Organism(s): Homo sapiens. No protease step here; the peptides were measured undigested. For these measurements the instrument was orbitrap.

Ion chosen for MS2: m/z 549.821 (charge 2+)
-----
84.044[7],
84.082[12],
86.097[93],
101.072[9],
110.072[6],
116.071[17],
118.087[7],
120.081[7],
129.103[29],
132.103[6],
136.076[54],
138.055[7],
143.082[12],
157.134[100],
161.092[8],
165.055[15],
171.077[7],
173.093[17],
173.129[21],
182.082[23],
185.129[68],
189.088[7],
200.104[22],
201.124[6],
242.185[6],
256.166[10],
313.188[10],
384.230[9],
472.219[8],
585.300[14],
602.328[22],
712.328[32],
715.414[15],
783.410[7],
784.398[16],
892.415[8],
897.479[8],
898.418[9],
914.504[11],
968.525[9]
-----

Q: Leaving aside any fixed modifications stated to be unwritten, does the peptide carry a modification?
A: No.

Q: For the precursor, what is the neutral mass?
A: Using (m/z − 1.00728) × 2, the mass is 1097.627 Da.

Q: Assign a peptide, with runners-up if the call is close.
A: ALAQIKNNNI, 0.99

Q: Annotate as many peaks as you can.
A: 132.103 [y1]; 602.328 [y5]; 715.414 [y6]; 914.504 [y8]; 185.129 [b2]; 256.166 [b3]; 384.230 [b4]; 585.300 [y5-NH3]; 897.479 [y8-NH3]; 157.134 [a2]; 200.104 [internal-AQ]; 242.185 [internal-IK]; 313.188 [internal-LAQ]; 84.044 [Imm-Q-NH3]; 84.082 [Imm-K-NH3]; 86.097 [Imm-L/I]; 101.072 [Imm-Q]

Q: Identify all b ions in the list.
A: b2, b3 and b4.